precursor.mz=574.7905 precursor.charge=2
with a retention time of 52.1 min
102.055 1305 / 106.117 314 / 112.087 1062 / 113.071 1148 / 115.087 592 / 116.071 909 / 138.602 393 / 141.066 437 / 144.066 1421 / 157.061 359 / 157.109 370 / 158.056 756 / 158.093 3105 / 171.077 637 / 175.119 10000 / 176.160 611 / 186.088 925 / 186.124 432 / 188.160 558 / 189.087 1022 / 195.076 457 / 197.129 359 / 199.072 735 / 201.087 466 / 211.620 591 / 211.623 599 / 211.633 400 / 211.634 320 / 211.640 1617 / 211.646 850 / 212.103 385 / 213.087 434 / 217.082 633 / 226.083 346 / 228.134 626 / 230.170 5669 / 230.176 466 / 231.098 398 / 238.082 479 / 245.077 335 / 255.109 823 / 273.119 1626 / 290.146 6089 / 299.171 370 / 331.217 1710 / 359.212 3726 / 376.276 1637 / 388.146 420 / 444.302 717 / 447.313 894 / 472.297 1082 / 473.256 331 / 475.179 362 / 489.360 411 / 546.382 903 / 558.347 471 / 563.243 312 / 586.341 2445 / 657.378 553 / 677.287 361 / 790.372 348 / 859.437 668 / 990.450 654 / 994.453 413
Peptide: [TMT6plex]-EINASDDR
Certainty: toss-up
Alternatives: [TMT6plex]-ELNASDDR [toss-up]
Measured neutral mass: 1147.566 Da
Fragment annotation for the first candidate: y1 at 175.119, y2 at 290.146, whole tag at 230.170, b1 at 359.212, y1-17 at 158.093, b3 at 586.341, a1 at 331.217, y2-17 at 273.119, immonium E at 102.055, b2 at 472.297, immonium R-17 at 112.087, internal NA at 186.088, a2 at 444.302, b6 at 859.437, internal IN at 228.134, b4 at 657.378, a3 at 558.347, y3-17 at 388.146, y1-18 at 157.109, internal INA at 299.171, y4-17 at 475.179, y6 at 677.287, y7 at 790.372, y5 at 563.243

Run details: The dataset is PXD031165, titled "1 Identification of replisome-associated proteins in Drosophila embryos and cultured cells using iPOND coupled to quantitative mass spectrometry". Sample origin: Drosophila melanogaster. Proteins were digested with trypsin. Fragmentation = HCD.